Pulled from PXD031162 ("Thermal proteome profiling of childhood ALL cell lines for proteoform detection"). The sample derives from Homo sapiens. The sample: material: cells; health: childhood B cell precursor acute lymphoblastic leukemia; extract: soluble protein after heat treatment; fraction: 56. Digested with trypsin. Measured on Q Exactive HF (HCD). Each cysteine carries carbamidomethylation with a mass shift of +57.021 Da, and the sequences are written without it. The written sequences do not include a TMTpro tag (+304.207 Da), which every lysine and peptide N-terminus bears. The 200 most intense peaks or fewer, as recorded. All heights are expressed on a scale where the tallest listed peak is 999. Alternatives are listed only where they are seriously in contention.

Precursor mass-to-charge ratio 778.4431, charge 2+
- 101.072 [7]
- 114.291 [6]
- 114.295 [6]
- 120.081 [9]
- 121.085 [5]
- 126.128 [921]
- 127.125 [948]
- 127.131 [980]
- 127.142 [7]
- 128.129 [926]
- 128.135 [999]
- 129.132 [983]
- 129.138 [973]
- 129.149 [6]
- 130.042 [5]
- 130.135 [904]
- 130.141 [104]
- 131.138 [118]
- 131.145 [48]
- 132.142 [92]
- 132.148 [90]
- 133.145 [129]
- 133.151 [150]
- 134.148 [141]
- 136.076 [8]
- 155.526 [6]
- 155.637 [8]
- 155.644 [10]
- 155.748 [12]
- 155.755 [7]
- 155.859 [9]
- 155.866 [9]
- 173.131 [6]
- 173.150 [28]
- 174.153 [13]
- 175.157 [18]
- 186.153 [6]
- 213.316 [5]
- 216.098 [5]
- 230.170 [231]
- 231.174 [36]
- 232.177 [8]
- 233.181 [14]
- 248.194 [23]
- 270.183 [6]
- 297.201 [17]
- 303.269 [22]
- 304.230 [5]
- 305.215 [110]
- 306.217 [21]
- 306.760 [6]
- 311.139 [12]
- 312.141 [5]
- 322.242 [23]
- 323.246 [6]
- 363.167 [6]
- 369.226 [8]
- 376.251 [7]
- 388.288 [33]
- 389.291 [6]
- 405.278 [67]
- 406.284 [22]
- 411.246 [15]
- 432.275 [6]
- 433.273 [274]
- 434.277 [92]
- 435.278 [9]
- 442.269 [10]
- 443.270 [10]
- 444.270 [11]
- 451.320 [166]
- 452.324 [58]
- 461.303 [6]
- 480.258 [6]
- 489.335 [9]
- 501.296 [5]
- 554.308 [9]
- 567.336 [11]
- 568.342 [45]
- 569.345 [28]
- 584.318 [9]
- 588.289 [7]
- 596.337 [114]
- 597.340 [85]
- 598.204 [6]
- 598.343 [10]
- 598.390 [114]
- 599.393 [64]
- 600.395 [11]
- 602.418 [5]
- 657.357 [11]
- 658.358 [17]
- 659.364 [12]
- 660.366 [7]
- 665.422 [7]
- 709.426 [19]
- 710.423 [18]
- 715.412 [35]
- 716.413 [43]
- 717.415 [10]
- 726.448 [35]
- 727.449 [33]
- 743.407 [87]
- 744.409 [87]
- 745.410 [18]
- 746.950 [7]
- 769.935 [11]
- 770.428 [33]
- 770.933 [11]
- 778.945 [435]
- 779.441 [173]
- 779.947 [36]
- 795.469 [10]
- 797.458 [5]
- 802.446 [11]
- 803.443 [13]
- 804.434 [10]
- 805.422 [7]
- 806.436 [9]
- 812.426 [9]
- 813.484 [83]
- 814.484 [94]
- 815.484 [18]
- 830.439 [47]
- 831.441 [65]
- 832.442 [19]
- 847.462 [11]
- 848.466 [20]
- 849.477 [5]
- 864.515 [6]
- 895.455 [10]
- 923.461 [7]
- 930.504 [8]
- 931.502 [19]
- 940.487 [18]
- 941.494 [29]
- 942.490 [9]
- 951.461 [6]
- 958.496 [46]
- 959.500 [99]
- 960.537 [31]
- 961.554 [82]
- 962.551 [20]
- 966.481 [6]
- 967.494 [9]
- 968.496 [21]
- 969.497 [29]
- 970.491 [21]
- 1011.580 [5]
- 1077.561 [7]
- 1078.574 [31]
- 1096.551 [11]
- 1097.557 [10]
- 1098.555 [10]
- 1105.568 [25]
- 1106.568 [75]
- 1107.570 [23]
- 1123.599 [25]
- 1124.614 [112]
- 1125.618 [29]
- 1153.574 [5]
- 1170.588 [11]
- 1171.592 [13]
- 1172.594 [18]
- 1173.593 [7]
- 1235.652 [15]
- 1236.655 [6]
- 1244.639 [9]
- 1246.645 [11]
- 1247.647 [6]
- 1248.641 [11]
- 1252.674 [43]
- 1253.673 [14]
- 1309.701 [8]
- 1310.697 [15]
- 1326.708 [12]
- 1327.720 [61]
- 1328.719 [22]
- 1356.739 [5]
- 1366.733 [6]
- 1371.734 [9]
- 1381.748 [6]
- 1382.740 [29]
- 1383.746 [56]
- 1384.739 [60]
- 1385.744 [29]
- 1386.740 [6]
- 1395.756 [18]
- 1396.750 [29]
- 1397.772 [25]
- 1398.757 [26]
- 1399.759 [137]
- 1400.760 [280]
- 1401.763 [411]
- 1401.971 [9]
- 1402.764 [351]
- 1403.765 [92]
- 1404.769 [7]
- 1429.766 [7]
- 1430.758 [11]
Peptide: QYFSQFK - very high, 99%
PTMs: only the fixed ones
Mass error: +1.6 ppm
Intensity explained: 69%
Bonds covered: 6 of 6
Protein match: Cytoglobin (CYGB, Q8WWM9)
Protein's organism: Homo sapiens
Annotation:
101.072  immonium Q
120.081  immonium F
126.128  tag reporter
127.125  tag reporter
127.131  tag reporter
128.129  tag reporter
128.135  tag reporter
129.132  tag reporter
129.138  tag reporter
130.135  tag reporter
130.141  tag reporter
131.138  tag reporter
131.145  tag reporter
132.142  tag reporter
132.148  tag reporter
133.145  tag reporter
133.151  tag reporter
134.148  tag reporter
136.076  immonium Y
305.215  intact tag
306.217  intact tag iso1
363.167  internal FSQ
405.278  a1
406.284  a1 iso1
433.273  b1
434.277  b1 iso1
435.278  b1 iso2
451.320  y1
452.324  y1 iso1
568.342  a2
569.345  a2 iso1
596.337  b2
597.340  b2 iso1
598.343  b2 iso2
598.390  y2
599.393  y2 iso1
600.395  y2 iso2
709.426  y3-17
710.423  y3-17 iso1
715.412  a3
726.448  y3
727.449  y3 iso1
743.407  b3
769.935  parent-17^2
795.469  y4-18
802.446  a4
812.426  b4-18
813.484  y4
830.439  b4
930.504  a5
940.487  b5-18
958.496  b5
1105.568  b6